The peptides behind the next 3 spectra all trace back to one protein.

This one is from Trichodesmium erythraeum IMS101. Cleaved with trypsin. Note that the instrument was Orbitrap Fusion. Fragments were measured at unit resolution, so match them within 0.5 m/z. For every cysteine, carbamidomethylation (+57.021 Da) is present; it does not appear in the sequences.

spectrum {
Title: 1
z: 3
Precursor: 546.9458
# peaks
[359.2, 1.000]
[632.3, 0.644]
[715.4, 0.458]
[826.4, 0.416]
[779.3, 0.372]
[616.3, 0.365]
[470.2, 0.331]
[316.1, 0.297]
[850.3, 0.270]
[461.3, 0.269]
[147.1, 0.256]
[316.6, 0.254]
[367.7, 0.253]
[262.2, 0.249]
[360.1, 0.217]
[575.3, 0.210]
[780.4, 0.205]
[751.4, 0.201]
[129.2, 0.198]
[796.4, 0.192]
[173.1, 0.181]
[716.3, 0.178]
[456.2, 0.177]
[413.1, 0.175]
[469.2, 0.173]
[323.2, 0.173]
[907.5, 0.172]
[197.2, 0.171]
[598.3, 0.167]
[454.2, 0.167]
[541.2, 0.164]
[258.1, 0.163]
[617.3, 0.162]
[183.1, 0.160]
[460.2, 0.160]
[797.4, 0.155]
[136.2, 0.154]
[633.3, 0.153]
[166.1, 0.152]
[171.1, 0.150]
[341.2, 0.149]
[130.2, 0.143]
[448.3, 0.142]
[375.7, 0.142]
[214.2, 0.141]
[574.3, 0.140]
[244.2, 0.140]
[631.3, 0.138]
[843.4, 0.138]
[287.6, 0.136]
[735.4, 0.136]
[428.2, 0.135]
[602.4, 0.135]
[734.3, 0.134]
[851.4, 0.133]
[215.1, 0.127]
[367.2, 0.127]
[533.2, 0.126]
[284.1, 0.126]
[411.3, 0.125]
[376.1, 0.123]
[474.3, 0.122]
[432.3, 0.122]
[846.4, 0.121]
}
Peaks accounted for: [(359.2, "y3"), (715.4, "y6"), (826.4, "y7-17"), (616.3, "y5"), (470.2, "y4-17"), (461.3, "b4-17"), (147.1, "y1"), (262.2, "y2"), (360.1, "y3 13C"), (575.3, "b5-17"), (796.4, "b7"), (716.3, "y6 13C"), (469.2, "y4-18"), (323.2, "b3-18"), (598.3, "y5-18"), (541.2, "precursor-18^3"), (617.3, "y5 13C"), (341.2, "b3"), (214.2, "a2"), (244.2, "y2-18 or y4^2"), (843.4, "y7")]
What it could be: {"QLVHNGFQVEQPDK": "99%"}

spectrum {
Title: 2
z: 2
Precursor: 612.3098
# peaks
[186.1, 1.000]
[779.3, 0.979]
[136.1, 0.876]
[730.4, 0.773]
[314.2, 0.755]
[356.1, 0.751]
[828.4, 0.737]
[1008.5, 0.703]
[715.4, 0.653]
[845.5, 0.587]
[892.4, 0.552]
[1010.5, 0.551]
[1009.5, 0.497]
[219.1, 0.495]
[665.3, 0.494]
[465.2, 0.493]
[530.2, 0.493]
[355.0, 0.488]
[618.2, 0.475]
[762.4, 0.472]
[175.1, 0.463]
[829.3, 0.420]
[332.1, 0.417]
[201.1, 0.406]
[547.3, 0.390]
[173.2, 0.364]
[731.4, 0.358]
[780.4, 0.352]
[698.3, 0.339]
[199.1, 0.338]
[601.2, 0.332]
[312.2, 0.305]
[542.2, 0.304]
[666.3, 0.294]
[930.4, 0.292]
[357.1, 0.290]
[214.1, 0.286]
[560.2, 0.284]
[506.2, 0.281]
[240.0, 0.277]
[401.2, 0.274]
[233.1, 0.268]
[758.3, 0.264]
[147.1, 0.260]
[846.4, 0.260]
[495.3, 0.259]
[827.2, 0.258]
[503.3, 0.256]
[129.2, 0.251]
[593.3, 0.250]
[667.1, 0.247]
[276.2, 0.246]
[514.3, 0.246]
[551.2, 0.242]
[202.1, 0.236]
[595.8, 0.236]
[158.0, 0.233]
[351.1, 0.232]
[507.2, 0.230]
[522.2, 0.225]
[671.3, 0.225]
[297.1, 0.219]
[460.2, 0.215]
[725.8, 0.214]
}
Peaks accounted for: [(186.1, "y2-18"), (779.3, "y7"), (314.2, "b3-18"), (892.4, "y8"), (219.1, "b2"), (665.3, "y6"), (465.2, "y4"), (332.1, "b3"), (201.1, "b2-18"), (780.4, "y7 13C"), (560.2, "y5-18"), (147.1, "y1"), (503.3, "y9^2"), (129.2, "y1-18"), (351.1, "y3")]
What it could be: {"MSIINSINM[Oxidation]GK": "99%"}

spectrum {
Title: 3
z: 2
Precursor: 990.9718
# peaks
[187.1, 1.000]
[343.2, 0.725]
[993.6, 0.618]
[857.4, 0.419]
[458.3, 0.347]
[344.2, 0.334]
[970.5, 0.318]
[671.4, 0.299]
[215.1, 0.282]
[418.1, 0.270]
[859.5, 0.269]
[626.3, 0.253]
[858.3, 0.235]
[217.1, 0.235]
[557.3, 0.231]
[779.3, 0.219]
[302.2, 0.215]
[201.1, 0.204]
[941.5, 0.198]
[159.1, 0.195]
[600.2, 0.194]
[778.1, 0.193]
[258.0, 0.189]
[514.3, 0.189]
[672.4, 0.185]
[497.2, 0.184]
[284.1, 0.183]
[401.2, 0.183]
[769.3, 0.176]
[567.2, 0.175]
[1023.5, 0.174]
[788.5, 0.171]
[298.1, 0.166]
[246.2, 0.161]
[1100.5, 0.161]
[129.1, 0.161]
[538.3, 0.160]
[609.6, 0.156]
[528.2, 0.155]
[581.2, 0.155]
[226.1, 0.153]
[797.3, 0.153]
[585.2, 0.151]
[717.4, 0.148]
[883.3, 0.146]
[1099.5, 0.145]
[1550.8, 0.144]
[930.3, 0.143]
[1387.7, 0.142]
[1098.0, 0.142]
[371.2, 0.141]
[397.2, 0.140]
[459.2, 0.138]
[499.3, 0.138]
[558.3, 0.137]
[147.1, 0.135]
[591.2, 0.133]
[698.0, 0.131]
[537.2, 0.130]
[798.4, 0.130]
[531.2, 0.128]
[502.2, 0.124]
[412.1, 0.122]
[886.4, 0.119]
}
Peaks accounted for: [(187.1, "a2"), (343.2, "y3"), (857.4, "y7"), (458.3, "y4"), (970.5, "y8"), (671.4, "y6"), (215.1, "b2"), (858.3, "y7 13C"), (557.3, "y5"), (302.2, "b3"), (159.1, "immonium W"), (284.1, "b3-18"), (246.2, "y2"), (129.1, "y1-18"), (1099.5, "y9"), (1550.8, "y12"), (1387.7, "y11"), (459.2, "y4 13C"), (147.1, "y1")]
What it could be: {"TISEYCQEIWNVDPVK": "99%"}

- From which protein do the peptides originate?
  Alpha-1,4 glucan phosphorylase (Tery_0218, Q119W7).

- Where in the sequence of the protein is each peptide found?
  QLVHNGFQVEQPDK (171-184), MSIINSINMGK (800-810), TISEYCQEIWNVDPVK (816-831).

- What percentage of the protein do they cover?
  41 of 850 residues (5%).